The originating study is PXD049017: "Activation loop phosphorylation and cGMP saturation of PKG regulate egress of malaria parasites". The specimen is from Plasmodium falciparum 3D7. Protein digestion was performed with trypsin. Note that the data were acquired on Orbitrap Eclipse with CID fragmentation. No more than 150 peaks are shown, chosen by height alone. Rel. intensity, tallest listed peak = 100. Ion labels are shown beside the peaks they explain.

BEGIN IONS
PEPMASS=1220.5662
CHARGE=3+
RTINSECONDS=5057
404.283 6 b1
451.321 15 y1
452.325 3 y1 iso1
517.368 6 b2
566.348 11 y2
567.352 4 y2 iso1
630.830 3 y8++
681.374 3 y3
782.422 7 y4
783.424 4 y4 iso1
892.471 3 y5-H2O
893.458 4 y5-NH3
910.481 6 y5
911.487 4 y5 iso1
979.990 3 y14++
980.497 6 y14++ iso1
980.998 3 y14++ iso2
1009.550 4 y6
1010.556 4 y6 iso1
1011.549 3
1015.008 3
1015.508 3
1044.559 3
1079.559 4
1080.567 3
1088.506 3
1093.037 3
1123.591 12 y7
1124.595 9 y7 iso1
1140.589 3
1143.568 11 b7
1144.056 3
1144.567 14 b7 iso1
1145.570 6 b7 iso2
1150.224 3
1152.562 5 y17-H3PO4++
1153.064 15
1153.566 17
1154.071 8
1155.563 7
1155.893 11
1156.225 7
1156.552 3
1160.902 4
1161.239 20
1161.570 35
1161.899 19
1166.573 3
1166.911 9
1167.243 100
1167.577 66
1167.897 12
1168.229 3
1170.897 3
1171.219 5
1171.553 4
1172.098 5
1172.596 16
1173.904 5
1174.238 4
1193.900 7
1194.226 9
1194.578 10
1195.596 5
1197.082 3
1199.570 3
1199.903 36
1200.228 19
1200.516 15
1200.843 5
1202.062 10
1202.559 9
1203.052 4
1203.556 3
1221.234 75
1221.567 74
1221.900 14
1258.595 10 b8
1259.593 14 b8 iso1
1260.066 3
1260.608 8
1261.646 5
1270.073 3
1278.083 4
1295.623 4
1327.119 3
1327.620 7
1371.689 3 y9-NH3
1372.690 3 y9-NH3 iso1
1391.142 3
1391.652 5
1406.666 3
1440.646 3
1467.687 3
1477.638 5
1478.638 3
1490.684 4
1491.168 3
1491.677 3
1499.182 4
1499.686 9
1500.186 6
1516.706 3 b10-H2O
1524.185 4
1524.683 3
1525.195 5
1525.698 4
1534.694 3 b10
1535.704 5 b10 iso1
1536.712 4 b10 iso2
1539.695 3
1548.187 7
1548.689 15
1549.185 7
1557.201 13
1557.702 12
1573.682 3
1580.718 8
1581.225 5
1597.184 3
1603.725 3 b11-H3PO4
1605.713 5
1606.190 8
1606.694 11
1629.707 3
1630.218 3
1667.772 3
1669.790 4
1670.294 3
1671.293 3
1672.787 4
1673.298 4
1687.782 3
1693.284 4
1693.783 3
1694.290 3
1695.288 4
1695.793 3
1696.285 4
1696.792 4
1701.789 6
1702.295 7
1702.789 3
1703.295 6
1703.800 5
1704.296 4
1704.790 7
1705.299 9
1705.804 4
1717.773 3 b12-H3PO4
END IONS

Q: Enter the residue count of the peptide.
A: It contains 25 residues.

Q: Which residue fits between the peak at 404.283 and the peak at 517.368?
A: With a residue mass of 113.084, leucine or isoleucine (L/I) matches the gap of 113.085.

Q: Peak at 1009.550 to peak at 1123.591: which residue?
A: The residue mass of asparagine (N) is 114.043, which matches the gap of 114.041.

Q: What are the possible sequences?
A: (tmtpro)-VISNM(ox)YDDFES(ph)NQTNIQHNVQTDDK(tmtpro) 85%; alternatively (tmtpro)-VISNM(ox)YDDFESNQT(ph)NIQHNVQTDDK(tmtpro) 10%
The site of the modification is ambiguous.